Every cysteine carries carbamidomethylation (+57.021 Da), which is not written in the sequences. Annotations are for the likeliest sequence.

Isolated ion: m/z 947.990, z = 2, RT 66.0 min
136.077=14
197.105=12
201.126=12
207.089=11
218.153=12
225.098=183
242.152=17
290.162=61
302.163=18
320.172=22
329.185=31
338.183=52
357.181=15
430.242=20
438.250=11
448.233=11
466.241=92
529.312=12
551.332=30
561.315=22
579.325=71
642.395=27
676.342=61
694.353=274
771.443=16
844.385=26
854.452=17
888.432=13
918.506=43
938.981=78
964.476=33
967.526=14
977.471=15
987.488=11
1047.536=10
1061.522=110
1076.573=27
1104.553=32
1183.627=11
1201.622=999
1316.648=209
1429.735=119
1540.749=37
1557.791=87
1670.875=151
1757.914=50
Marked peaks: 197.105 [a2], 201.126 [int SL], 207.089 [b2-H2O], 225.098 [b2], 242.152 [int LQ], 320.172 [b3-H2O], 329.185 [int SLQ], 338.183 [b3], 430.242 [y4], 438.250 [a4], 448.233 [b4-H2O], 466.241 [b4], 529.312 [y5], 551.332 [a5], 561.315 [b5-H2O], 579.325 [b5], 642.395 [y6], 676.342 [b6-H2O], 694.353 [b6], 771.443 [y7], 918.506 [y8], 938.981 [parent-H2O^2+], 977.471 [b9], 1201.622 [y11], 1316.648 [y12], 1429.735 [y13], 1557.791 [y14], 1670.875 [y15], 1757.914 [y16]
Rank 1: HSLQLDPGEFELVTGPR
Probability: 0.99
Chemical formula: C84H131N23O27; Bond coverage: 11 of 16; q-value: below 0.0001; Organism: Sordaria macrospora; Neutral mass: 1893.965 Da

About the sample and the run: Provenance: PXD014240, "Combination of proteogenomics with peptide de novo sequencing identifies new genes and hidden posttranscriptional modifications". The analysed material came from Sordaria macrospora. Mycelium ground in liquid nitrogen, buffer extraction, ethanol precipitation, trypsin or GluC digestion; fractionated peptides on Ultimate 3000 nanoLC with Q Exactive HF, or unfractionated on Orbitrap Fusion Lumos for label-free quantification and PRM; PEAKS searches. Recorded for this sample: strain: R19027 (wild type); genotype: wild type; genome: PRJNA391581; material: mycelium; time: 7 days; medium: BMM liquid medium; method: trypsin digestion, pH 8. Proteolytic enzyme: trypsin.